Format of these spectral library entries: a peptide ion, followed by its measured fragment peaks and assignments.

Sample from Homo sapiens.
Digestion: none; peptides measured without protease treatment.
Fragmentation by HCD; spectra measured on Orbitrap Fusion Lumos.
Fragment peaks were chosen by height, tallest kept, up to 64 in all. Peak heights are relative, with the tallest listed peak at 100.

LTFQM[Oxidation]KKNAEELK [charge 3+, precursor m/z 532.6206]
120.081 10 immonium F
125.107 2
129.102 21 y1-H2O
130.086 4 y1-NH3
142.122 8
147.113 7 y1
152.106 3
169.133 3
173.092 2
178.255 100
178.265 23
178.270 4
187.107 2
187.144 24 a2
197.128 3 b2-H2O
215.139 15 b2
221.129 4
225.042 3
239.095 8
260.196 15 y2
276.135 4 int FQ
299.061 2
364.144 2
461.242 10 y11+++
494.924 11 y12+++
498.253 3
511.289 4 precursor-CH4SO+++
511.623 5 precursor-CH4SO+++ isotope
514.285 3
514.658 2
517.980 2
518.281 2 y4
521.790 3
522.035 3
522.294 3
525.039 2
526.616 7 precursor-H2O+++
527.311 3
553.797 6 y9++
577.314 3
585.827 5 y10-CH4SO++
589.314 2 y5
597.326 2
608.819 4 y10-H2O++
609.315 10 y10-NH3++
617.825 8 y10++
637.125 2
654.835 2
659.360 25 y11-CH4SO++
668.829 6 b11++
682.355 2 y11-H2O++
691.360 64 y11++
701.373 2
703.362 8 y6
709.884 20 y12-CH4SO++
714.878 3
732.880 3 y12-H2O++
733.374 5 y12-NH3++
741.883 52 y12++
746.875 6
831.456 4 y7
959.546 3 y8
1042.587 2 y9-CH4SO
1122.528 2
Conf.: 0.99

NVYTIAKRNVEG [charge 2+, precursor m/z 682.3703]
120.080 2
127.086 2
129.102 16
136.076 12 immonium Y
141.102 4
169.097 4
178.254 100
178.264 55
178.270 5
186.123 55 a2
214.118 32 b2
237.123 2 int YT-CO
265.119 3 int YT
377.181 12 b3
443.759 4 y8++
460.218 6 b4-H2O
478.230 7 b4
494.284 6 y9++
538.300 2
554.718 1
564.792 2
566.337 1
566.804 1 y10-H2O++
573.302 4 b5-H2O
574.292 9 y5
575.813 35 y10++
580.333 2 b10++
581.307 1
625.349 6 y11++
630.339 12
633.327 3
638.615 1
641.999 2
644.854 4 b11++
648.324 2
649.837 6
660.369 2
664.851 3
665.583 4
665.839 3
669.560 1
670.203 2
673.365 4 precursor-H2O++
673.658 2
673.861 11 precursor-NH3++
702.388 13 y6
703.532 1
723.283 2
725.785 1
732.273 1
750.415 2
752.708 2
760.705 2
768.287 1
773.426 30 y7
841.680 1
886.511 20 y8
912.530 2
946.551 7 b8
969.554 1 y9-H2O
987.556 44 y9
1075.589 5
1133.599 2 y10-NH3
1150.620 59 y10
Conf.: 0.99